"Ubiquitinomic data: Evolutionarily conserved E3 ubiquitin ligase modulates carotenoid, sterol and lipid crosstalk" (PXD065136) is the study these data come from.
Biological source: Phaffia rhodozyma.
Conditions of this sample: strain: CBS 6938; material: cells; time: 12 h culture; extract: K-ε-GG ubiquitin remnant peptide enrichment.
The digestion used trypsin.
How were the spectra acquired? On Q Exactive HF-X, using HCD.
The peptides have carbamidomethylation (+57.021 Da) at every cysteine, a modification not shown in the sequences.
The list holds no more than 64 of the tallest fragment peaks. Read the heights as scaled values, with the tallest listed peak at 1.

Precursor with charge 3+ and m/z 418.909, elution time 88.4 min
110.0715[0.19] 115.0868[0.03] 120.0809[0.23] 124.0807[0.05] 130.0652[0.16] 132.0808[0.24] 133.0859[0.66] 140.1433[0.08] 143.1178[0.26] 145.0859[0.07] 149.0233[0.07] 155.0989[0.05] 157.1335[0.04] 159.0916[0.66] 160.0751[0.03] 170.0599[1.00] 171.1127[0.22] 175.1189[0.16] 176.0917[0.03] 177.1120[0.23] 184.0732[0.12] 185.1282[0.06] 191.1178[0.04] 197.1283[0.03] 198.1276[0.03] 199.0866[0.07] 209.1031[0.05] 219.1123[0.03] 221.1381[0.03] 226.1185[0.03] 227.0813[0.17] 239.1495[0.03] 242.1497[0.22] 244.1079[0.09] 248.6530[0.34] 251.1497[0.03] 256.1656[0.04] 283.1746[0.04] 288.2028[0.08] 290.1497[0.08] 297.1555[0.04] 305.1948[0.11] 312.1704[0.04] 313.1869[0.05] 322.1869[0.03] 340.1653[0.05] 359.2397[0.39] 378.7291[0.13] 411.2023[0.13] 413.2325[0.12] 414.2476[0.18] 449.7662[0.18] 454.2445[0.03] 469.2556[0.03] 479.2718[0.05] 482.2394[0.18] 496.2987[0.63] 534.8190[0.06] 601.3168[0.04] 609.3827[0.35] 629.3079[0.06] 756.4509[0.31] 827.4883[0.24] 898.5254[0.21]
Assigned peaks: y1 +R = 175.1189, y2 +I = 288.2028, y3 +A = 359.2397, y4 +H = 496.2987, y4(2+) = 248.6530, y5 +L = 609.3827, y5(2+) = 305.1948, y6 +F = 756.4509, y6(2+) = 378.7291, y7 +A = 827.4883, y7(2+) = 414.2476, y8 +A = 898.5254, y8(2+) = 449.7662, y10(2+) +GL = 534.8190, b2 +WG = 244.1079, y4-17 = 479.2718, prec-17(3+) = 413.2325, int(GL-28) = 143.1178, int(LA-28) = 157.1335, int(GL) = 171.1127, int(LA) = 185.1282, int(AF-28) = 191.1178, int(HA) = 209.1031, int(AF) = 219.1123, int(GLA) = 242.1497, int(LH) = 251.1497, int(LAA) = 256.1656, int(AAF) = 290.1497, int(GLAA) = 313.1869, int(LHA) = 322.1869, int(AFLH) = 469.2556, imm H = 110.0715, imm F = 120.0809, imm W = 159.0916
Peptide candidates:
#1 WGLAAFLHAIR 99%
Formula: C61H91N17O12
Taxon: Phaffia rhodozyma